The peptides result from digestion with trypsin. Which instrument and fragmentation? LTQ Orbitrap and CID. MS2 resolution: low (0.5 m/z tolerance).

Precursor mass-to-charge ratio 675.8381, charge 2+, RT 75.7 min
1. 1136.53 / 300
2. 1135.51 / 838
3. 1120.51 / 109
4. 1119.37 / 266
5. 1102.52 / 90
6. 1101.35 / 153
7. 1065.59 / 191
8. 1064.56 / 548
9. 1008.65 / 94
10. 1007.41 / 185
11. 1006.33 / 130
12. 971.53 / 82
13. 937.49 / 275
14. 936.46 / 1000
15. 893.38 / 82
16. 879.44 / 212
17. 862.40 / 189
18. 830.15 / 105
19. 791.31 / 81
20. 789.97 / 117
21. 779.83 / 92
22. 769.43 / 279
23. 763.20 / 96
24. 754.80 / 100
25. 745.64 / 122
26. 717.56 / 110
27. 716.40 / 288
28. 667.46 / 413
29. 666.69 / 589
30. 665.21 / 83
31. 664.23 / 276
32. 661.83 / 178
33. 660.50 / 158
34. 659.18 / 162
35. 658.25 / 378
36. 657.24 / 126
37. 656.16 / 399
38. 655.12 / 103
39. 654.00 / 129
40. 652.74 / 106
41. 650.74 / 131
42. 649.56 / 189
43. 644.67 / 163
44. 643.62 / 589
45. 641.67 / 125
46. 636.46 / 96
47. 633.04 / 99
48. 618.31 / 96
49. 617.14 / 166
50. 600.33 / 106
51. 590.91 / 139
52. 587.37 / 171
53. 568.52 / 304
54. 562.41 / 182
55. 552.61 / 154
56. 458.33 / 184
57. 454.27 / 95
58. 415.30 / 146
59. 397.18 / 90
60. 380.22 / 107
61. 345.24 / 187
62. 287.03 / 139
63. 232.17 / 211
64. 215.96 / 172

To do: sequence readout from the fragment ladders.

The precursor ion (m/z 675.8381, charge 2+) has a neutral mass of 1349.662 Da.

y fragments, read from the C-terminus, starting with one water and one proton (19.018):
y2 232.17: +213.15 = possibly G + R, or N + V
y3 345.24: +113.07 = L/I
y4 458.33: +113.09 = L/I
y5 587.37: +129.04 = E
y6 716.40: +129.03 = E
y7 879.44: +163.04 = Y
y8 936.46: +57.02 = G
y9 1007.41: +70.95 = A
y10 1064.56: +57.15 = G
y11 1135.51: +70.95 = A
Gap between the last y ion and the whole peptide (MH+): 215.16 = possibly K/Q + S, or N + T

b series, read from the N-terminus, beginning at a proton (1.007):
b2 215.96: +214.95 = possibly K/Q + S, or N + T
b3 287.03: +71.07 = A
b(n) 415.30: +128.27 = possibly K/Q, or A + G
b(n) 893.38: +478.08 = residues left unassigned

That gives [gap 214.95]AGAGYEELL[gap 213.15]; these steps do not settle the rest. L is written for L/I.

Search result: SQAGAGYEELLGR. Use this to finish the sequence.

Gap 214.95 -> SQ (215.091)
Gap 213.15 -> GR (213.123)
Peptide mass: 1349.658 Da (calculated).

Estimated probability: 99%
Fragment ions: 936.46 [y8+]; 1135.51 [y11+]; 666.69 [precursor-H2O++]; 1064.56 [y10+]; 568.52 [y11++]; 1136.53 [y11+ isotope]; 716.40 [y6+]; 937.49 [y8+ isotope]; 879.44 [y7+]; 232.17 [y2+]; 1065.59 [y10+ isotope]; 862.40 [y7-NH3+]; 345.24 [y3+]; 1007.41 [y9+]; 458.33 [y4+]; 215.96 [b2+]; 587.37 [y5+]; 415.30 [b5+]; 287.03 [b3+]; 717.56 [y6+ isotope]; 454.27 [b6-H2O+]; 397.18 [b5-H2O+]; 893.38 [b9+]